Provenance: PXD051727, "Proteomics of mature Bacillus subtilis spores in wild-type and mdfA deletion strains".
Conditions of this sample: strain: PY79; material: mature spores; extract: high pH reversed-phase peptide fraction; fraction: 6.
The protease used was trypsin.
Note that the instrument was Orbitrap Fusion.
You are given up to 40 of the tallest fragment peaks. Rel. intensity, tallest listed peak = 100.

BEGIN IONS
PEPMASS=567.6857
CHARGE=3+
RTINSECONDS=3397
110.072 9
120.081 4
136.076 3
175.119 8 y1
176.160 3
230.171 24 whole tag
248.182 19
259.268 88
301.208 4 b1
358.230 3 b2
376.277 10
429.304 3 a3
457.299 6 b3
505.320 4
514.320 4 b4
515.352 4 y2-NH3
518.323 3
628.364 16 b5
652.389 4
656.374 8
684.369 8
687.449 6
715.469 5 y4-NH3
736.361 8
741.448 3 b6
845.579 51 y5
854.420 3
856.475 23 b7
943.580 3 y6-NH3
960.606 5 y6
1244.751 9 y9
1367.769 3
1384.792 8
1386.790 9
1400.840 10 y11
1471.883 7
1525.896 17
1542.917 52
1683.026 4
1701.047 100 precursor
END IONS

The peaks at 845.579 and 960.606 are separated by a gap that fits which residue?
A residue mass of 115.027, that of aspartate (D), matches the observed gap of 115.027.

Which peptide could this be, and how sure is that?
#1 (+229.16)-AGVGNIDLSIK(+229.16)R 99%